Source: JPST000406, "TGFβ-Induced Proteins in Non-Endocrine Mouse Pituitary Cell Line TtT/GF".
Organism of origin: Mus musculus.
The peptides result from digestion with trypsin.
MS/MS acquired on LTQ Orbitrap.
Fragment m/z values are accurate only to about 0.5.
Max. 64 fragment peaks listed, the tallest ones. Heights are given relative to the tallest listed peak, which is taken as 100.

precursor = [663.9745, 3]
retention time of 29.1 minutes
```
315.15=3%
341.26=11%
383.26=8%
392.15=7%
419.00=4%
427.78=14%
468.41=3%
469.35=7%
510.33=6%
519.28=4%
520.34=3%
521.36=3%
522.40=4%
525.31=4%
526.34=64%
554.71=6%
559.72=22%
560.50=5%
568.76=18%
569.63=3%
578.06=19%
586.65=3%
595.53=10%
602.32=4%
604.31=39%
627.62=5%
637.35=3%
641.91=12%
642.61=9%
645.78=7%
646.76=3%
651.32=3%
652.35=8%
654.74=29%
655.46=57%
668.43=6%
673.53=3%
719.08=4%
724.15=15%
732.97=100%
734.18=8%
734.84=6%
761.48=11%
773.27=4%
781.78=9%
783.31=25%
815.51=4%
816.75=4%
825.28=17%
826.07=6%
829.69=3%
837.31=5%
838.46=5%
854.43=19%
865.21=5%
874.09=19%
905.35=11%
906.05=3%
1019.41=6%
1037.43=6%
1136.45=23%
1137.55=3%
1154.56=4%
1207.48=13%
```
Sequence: NEAIQAAHDSVAQEGQC[Carbamidomethyl]R[Label:13C(6)] - 99%
Monoisotopic mass: 1988.9066 Da | Precursor error: -2.5 ppm | Bond coverage: 12 of 17 | From protein: Ubiquitin carboxyl-terminal hydrolase isozyme L1 (Uchl1, Q9R0P9) | Location: 136-153 | Species: Mus musculus
Fragment annotation: y2 at 341.26, y3 at 469.35, y4 at 526.34, y5 at 655.46, y6 at 783.31, y7 at 854.43, y7++ at 427.78, y10++ at 578.06, y14++ at 781.78, y15++ at 838.46, y16++ at 874.09, b3 at 315.15, b10 at 1037.43, b10++ at 519.28, b11 at 1136.45, b11++ at 568.76, b12 at 1207.48, b12++ at 604.31, b13++ at 668.43, b14++ at 732.97, b15++ at 761.48, b16++ at 825.28, b17++ at 905.35, y5-H2O at 637.35, b10-H2O at 1019.41, b12-H2O++ at 595.53, b11-H2O++ or y15+++ at 559.72